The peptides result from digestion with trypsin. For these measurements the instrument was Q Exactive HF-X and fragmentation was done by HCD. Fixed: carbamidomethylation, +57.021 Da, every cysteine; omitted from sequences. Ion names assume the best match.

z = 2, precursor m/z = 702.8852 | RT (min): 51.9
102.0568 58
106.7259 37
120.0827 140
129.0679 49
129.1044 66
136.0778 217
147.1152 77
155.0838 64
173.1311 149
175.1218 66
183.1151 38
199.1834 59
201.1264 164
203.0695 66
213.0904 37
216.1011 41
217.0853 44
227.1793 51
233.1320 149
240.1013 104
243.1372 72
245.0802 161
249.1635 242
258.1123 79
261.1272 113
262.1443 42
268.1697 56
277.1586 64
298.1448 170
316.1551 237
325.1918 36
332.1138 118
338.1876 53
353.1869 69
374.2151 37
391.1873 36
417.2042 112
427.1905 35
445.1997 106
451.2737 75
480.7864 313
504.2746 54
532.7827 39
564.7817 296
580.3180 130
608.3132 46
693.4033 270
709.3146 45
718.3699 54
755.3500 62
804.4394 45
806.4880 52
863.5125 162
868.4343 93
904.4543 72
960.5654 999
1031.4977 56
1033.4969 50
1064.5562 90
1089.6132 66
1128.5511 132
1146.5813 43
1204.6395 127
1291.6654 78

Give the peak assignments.
ion	m/z
y1	175.1218
y2	338.1876
y3	451.2737
y4	580.3180
y5	693.4033
y6	806.4880
y7	863.5125
y8	960.5654
y8 2+	480.7864
y9	1089.6132
y10	1204.6395
y11	1291.6654
b2	201.1264
b3	316.1551
b4	445.1997
b2-H2O	183.1151
b3-H2O	298.1448
b4-H2O	427.1905
a2	173.1311
a4	417.2042
internal-PG	155.0838
internal-II-CO	199.1834
internal-SD	203.0695
internal-DE-CO	217.0853
internal-II	227.1793
internal-IE	243.1372
internal-DE	245.0802
internal-IY-CO	249.1635
internal-PGI	268.1697
internal-IY	277.1586
internal-SDE	332.1138
E immonium	102.0568
Y immonium	136.0778

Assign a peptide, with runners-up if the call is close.
LSDEPGIIEIYR
Confidence: 99%
Could also be: -
Further peaks fit a co-eluting peptide: EQLEWDVIEDK (2+, m/z 702.35): y1 147.1152, b2 258.1123, y2 262.1443, y3 391.1873, y4 504.2746, y6 718.3699, y7 904.4543, y8 1033.4969, y9 1146.5813